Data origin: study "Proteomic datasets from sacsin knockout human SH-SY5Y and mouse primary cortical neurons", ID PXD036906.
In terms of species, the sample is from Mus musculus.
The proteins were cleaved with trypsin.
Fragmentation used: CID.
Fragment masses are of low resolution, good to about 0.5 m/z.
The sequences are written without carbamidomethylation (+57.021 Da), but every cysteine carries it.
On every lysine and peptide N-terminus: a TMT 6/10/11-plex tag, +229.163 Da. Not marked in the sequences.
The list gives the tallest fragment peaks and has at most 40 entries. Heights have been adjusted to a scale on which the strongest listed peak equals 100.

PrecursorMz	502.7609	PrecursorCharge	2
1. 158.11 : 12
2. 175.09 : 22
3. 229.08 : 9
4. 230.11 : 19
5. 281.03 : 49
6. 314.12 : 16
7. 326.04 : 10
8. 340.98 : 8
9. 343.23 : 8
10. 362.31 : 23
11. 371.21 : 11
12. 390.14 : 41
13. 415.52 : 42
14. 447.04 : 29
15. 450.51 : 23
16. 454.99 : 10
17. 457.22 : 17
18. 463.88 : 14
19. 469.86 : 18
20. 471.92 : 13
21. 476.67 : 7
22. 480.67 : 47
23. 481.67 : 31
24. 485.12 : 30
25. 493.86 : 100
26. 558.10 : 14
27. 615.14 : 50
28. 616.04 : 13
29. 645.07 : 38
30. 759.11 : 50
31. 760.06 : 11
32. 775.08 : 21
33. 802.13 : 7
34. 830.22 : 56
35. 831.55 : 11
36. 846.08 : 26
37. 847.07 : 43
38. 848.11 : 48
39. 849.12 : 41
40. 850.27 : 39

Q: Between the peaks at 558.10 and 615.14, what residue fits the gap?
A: The gap equals 57.04 and corresponds to glycine (G), which has a residue mass of 57.02.

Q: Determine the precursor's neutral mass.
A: First m/z − 1.00728, then × 2: 1003.507 Da.

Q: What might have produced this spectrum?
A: CGPTNAR
Estimated probability: 98%

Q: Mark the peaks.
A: 175.09 = y1, 558.10 = y5, 615.14 = y6, 390.14 = b1, 447.04 = b2, 645.07 = b4, 759.11 = b5, 830.22 = b6, 229.08 = y2-NH3, 802.13 = a6, 493.86 = precursor-H2O^2, 616.04 = y6 M+1, 760.06 = b5 M+1

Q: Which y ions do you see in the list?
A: y1, y5 and y6.